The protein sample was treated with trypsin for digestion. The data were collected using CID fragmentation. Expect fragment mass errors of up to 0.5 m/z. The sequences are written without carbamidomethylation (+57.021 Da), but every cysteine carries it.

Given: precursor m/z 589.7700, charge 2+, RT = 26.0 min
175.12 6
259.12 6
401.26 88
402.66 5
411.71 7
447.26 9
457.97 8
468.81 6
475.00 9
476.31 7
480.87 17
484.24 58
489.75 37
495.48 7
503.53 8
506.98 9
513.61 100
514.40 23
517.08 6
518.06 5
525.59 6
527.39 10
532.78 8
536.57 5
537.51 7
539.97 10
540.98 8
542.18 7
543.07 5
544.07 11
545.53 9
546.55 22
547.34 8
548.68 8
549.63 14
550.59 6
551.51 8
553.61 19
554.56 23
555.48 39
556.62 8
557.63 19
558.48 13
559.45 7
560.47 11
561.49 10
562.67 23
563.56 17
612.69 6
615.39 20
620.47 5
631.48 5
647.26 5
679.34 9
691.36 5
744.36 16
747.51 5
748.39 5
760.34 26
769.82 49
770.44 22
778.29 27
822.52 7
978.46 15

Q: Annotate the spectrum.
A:
175.12	y1
401.26	y3
615.39	y5
744.36	y6
978.46	y8
489.75	y8 2+
554.56	y9 2+
778.29	b7
480.87	y8-H2O 2+
647.26	b6-H2O
760.34	b7-H2O

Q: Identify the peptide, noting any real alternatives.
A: AESM(ox)ETLPER [99%]

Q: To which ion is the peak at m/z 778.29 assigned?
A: At m/z 778.29: b7, corresponding to the first 7 residues (AESMETL), charge 1+.

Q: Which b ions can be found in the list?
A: b7.